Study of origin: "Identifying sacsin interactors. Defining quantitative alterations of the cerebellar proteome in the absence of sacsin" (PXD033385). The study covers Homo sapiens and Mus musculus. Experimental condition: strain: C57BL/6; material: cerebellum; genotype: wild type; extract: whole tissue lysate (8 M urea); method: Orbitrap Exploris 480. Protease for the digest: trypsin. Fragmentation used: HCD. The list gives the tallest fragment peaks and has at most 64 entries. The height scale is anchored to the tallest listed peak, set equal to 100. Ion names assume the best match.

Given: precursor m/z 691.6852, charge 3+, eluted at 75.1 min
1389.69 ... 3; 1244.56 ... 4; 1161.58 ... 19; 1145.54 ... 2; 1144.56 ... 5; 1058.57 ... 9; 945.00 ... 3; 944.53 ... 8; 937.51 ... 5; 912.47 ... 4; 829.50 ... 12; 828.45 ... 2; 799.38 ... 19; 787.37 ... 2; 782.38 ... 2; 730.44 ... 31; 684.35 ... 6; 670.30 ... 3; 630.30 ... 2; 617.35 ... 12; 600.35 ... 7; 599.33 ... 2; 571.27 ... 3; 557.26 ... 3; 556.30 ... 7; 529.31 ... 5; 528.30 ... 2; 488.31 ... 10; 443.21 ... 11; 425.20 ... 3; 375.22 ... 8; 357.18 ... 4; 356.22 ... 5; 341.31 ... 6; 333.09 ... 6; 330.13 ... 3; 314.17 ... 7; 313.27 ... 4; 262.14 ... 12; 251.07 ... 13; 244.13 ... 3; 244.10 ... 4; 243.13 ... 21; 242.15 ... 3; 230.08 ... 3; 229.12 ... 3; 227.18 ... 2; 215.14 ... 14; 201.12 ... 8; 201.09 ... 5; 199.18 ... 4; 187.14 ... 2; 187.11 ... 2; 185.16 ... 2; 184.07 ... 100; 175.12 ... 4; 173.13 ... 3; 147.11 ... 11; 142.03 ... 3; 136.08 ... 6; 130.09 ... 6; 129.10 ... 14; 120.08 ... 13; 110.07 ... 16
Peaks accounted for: 129.10 y1-H2O, 130.09 y1-NH3, 147.11 y1, 199.18 LL-CO internal, 201.09 EA internal, 201.12 DI-CO internal, 215.14 a2, 227.18 LL internal, 229.12 DI internal, 230.08 ND internal, 242.15 LQ internal, 243.13 b2, 262.14 y2, 314.17 b3, 330.13 EAE internal, 333.09 CND internal, 356.22 LEL internal, 357.18 LQD internal, 375.22 y3, 425.20 b4-H2O, 443.21 b4, 488.31 y4, 528.30 a5, 556.30 b5, 617.35 y5, 684.35 b6, 730.44 y6, 799.38 b7, 829.50 y7, 912.47 b8, 944.53 y8, 1058.57 y9, 1144.56 y10-NH3, 1161.58 y10, 1389.69 y12
Peptide: IEAELQDICNDVLELLDK
Match confidence: 99%
Modified residues: none; Chemical formula: C89H149N21O33S; Monoisotopic mass: 2072.0347 Da; Precursor error: -0.5 ppm; Intensity explained: 57%; Cleavages seen: 16 of 17; Residues whose order the peaks leave open: I1-E2